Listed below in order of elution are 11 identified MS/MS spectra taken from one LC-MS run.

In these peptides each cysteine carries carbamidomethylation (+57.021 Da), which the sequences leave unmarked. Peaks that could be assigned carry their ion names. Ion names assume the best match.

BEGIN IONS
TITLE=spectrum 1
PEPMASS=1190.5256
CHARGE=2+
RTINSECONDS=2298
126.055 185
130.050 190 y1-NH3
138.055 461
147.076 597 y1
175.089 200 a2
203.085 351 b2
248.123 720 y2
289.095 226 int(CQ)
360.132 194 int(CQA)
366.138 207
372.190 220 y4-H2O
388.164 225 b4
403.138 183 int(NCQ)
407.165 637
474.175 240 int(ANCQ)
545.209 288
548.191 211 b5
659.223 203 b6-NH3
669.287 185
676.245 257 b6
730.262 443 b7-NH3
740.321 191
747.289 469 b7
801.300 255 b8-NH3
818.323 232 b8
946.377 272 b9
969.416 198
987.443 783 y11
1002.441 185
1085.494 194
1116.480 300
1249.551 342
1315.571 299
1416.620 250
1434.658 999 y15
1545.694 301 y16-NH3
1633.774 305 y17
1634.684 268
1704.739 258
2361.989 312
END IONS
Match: AMANCQAAQGQYVHTGSSGAAATQ [90%]
PTMs: only the fixed ones
Cleavages seen: 10 of 23
Protein: Fructose-bisphosphate aldolase B (Aldob, Q91Y97)
Residues: 332-355
Species: Mus musculus
Observed mass: 2379.037 Da
Order taken from the database: A1-M2, A3-N4, G10-V13, H14-A22

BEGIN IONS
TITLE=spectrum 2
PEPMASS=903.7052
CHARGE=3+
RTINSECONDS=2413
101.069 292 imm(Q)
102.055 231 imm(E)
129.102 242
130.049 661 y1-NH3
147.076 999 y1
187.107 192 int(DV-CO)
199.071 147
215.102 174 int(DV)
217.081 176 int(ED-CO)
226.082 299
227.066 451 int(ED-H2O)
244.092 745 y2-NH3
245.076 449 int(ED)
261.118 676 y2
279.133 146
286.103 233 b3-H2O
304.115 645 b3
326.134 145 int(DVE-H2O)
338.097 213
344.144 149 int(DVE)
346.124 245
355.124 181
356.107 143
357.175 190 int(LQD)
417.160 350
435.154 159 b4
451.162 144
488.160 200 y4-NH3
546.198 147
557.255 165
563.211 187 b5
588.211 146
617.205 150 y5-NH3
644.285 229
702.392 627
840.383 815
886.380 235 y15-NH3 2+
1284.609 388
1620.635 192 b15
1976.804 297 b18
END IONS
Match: TSDMQGDGEEQNKEALQDVEDENQ [90%]
PTMs: none
Cleavages seen: 7 of 23
Protein: 14-3-3 protein epsilon (Ywhae, P62259)
Residues: 232-255
Species: Mus musculus
Observed mass: 2708.094 Da
Order taken from the database: T1-D3, G6-A15, L16-D18, V19-E22

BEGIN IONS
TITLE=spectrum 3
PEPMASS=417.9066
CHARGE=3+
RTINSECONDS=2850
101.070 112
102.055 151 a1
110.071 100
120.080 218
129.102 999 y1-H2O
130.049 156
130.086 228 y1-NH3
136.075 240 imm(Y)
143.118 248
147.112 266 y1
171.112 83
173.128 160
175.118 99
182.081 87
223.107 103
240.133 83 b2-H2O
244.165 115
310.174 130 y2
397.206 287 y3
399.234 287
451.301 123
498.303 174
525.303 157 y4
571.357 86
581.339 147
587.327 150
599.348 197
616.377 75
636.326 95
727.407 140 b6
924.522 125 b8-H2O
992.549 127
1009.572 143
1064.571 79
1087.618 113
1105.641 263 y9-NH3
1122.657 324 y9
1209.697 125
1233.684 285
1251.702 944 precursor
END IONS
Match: EKKNNLKSYK [90%]
PTMs: none
Cleavages seen: 5 of 9
Observed mass: 1250.698 Da
Order taken from the database: K2-L6

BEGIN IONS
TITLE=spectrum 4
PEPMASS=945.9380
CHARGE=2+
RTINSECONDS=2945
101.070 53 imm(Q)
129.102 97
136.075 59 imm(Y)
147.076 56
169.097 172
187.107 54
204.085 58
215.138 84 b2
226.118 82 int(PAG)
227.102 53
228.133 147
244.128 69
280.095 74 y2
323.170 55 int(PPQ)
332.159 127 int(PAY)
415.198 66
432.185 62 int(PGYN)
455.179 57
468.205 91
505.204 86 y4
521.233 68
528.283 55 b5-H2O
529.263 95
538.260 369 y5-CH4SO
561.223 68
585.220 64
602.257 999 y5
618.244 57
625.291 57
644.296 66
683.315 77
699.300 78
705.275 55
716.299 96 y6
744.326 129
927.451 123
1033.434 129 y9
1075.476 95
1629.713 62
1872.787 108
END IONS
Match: TIPAYPAGSPGYNPPQM[+15.9949]N [90%]
PTMs: oxidation on M17
Cleavages seen: 6 of 17
Protein: Galectin-4 (Lgals4, Q8K419)
Residues: 164-181
Species: Mus musculus
Observed mass: 1889.861 Da
Order taken from the database: T1-I2, P3-S9, P10-Y12, P15-Q16, M17-N18

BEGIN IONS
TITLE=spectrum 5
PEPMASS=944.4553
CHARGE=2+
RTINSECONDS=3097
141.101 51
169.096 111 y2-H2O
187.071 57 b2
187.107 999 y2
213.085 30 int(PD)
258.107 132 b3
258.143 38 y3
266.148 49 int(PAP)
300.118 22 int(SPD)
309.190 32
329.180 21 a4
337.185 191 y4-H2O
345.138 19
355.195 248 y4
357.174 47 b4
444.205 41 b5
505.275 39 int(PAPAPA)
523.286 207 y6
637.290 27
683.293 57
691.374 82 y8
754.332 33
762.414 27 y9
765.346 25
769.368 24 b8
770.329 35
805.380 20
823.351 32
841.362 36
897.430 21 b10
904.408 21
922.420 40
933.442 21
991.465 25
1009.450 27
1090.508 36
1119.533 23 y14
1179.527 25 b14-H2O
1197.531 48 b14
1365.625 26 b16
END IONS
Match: DAAVSPDLGAGGDAPAPAPAPA [99%]
PTMs: none
Cleavages seen: 12 of 21
Protein: Diacylglycerol O-acyltransferase 1 (Dgat1, Q9Z2A7)
Residues: 36-57
Species: Mus musculus
Observed mass: 1886.896 Da
Order taken from the database: D1-A2, P6-L8, G9-A10, G11-D13, P15-A16, P17-A18, P21-A22

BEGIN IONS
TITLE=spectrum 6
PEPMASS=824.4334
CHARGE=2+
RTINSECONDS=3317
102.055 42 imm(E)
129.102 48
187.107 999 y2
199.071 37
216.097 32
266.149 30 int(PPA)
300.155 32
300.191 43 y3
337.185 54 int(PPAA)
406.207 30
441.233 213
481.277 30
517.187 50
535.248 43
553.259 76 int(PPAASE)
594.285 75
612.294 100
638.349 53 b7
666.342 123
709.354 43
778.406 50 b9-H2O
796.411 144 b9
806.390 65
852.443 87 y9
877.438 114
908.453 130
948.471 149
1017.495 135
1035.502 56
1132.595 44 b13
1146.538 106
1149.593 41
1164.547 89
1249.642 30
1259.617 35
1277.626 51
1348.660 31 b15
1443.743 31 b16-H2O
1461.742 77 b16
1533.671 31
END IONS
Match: ALPPGTTGTPPAASELPA [90%]
PTMs: none
Cleavages seen: 5 of 17
Protein: Protein transport protein Sec31A (Sec31a, Q3UPL0)
Residues: 965-982
Species: Mus musculus
Observed mass: 1646.852 Da
Order taken from the database: A1-T7, G8-T9, P10-A13, S14-E15, P17-A18

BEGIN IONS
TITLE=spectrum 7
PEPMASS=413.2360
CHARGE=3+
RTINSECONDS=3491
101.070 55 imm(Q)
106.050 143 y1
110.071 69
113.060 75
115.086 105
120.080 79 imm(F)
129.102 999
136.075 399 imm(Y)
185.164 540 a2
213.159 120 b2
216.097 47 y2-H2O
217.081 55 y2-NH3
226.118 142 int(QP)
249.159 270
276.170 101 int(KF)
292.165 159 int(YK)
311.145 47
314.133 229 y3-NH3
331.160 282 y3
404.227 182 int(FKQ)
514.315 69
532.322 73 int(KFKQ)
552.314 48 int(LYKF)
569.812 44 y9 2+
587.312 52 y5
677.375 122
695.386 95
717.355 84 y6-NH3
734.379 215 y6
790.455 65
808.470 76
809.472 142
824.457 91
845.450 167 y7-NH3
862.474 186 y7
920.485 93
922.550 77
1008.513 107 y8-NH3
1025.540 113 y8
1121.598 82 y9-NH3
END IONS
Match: VLYKFKQPQS [99%]
PTMs: none
Cleavages seen: 7 of 9
Protein: Amine oxidase [flavin-containing] A (Maoa, Q64133)
Residues: 517-526
Species: Mus musculus
Observed mass: 1236.686 Da
Order taken from the database: K6-Q7, P8-Q9

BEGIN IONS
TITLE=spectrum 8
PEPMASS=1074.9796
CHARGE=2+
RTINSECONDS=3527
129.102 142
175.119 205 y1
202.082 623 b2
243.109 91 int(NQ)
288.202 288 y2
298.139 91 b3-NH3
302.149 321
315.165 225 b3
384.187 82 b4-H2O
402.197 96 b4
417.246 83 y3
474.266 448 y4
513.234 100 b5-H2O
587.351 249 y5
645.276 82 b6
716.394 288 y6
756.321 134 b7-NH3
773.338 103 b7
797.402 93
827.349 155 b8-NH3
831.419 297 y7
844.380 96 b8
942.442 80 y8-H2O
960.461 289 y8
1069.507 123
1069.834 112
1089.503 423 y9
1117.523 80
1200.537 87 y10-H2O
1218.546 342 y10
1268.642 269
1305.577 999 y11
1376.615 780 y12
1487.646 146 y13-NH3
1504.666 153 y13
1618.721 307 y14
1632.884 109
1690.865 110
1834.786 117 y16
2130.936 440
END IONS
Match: SNLSENQASEEEDELGELR [99%]
PTMs: none
Cleavages seen: 17 of 18
Protein: Protein phosphatase 1 regulatory subunit 1B (Ppp1r1b, Q60829)
Residues: 89-107
Species: Mus musculus
Observed mass: 2147.945 Da
Order taken from the database: S1-N2

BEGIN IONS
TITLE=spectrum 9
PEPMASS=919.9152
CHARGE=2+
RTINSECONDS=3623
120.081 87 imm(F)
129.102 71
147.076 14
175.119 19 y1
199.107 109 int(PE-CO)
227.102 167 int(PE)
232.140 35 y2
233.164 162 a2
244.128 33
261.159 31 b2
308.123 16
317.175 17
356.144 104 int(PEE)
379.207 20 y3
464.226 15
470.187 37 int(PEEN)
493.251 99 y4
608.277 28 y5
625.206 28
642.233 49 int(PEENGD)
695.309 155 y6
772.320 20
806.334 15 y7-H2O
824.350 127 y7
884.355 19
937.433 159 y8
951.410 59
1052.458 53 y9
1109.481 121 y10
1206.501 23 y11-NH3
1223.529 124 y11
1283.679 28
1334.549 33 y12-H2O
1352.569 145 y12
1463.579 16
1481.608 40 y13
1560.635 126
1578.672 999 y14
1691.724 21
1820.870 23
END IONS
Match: FIPEENGDLESDNFGR [99%]
PTMs: none
Cleavages seen: 14 of 15
Protein: Interleukin-18 (Il18, P70380)
Residues: 24-39
Species: Mus musculus
Observed mass: 1837.816 Da
Order taken from the database: F1-I2

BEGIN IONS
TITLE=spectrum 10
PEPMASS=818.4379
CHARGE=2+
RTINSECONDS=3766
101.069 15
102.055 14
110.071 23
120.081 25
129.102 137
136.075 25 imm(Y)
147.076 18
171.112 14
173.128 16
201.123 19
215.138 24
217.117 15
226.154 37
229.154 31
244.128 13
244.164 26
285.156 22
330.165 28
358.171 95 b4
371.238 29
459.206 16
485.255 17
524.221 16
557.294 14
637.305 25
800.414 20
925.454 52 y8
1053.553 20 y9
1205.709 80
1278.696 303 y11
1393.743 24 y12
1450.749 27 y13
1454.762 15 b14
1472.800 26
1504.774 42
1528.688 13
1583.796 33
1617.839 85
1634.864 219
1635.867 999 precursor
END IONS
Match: GKGDPKKPRGKMSSY [90%]
PTMs: none
Cleavages seen: 6 of 14
Protein: High mobility group protein B1 (Hmgb1, P63158)
Residues: 2-16
Species: Mus musculus
Observed mass: 1634.861 Da
Order taken from the database: G1-K2, P5-K6, P8-S14

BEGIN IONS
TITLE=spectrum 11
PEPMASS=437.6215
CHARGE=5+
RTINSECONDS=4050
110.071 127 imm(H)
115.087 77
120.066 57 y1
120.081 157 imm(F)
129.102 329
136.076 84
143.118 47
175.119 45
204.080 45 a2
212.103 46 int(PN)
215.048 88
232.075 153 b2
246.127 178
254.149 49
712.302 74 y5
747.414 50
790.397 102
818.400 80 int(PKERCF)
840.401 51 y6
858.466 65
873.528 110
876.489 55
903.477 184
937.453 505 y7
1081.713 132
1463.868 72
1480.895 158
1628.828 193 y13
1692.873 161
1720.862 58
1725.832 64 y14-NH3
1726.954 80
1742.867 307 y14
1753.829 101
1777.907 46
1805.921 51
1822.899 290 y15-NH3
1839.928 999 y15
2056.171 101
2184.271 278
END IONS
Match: ACLPNLERVGHPKERCFT [90%]
PTMs: only the fixed ones
Cleavages seen: 8 of 17
Protein: NADH-cytochrome b5 reductase 3 (Cyb5r3, Q9DCN2)
Residues: 283-300
Species: Mus musculus
Observed mass: 2183.071 Da
Order taken from the database: A1-C2, L6-H11, E14-F17

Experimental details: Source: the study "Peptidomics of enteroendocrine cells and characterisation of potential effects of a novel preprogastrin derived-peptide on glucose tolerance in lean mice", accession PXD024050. Taxon: Mus musculus. Digestion enzyme: none used. What were the spectra measured on? Q Exactive.